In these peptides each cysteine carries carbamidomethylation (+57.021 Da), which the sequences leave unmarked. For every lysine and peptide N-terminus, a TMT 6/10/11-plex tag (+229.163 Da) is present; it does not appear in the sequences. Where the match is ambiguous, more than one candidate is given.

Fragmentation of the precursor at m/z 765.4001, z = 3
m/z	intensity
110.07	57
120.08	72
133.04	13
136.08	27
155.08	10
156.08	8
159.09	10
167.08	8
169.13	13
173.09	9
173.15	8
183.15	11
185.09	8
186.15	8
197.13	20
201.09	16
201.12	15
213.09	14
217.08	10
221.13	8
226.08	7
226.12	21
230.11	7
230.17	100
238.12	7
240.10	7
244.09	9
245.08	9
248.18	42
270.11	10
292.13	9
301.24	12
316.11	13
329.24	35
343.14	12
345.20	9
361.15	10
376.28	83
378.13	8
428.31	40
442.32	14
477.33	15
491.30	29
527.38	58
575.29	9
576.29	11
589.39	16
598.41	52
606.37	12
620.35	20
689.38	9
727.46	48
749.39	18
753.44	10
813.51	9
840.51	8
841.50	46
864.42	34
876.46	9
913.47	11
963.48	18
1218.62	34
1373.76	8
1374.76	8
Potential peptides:
* VVVAENFDDIVN[Deamidated]EEDK, secure, 99%
Modified residues: deamidation on N12 | Molecular formula: C95[13C]8H162N20[15N]2O36 | Monoisotopic mass: 2293.1731 Da | Share of listed intensity explained: 60% | Cleavages seen: 13 of 15 | Protein match: Protein disulfide-isomerase A3 (Pdia3, P27773) | Species: Mus musculus | Observed mass: 2293.178 Da | Residues whose order the peaks leave open: F7-D9
Assignments: 230.17 is tag ion | 376.28 is y1 | 120.08 is immonium F | 527.38 is b3 | 598.41 is b4 | 727.46 is b5 | 841.50 is b6 | 428.31 is b2 | 329.24 is b1 | 864.42 is y5 | 1218.62 is b9 | 491.30 is y2 | 620.35 is y3 | 749.39 is y4 | 963.48 is y6 | 201.09 is AE internal | 301.24 is a1 | 217.08 is N[Deamidated]E-CO internal | 173.09 is AE-CO internal | 244.09 is EN internal | 245.08 is N[Deamidated]E internal | 813.51 is a6 | 378.13 is FDD internal | 226.08 is EN-H2O internal

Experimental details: The material is from Mus musculus. The sample: strain: C57BL/6J; material: pancreatic islets.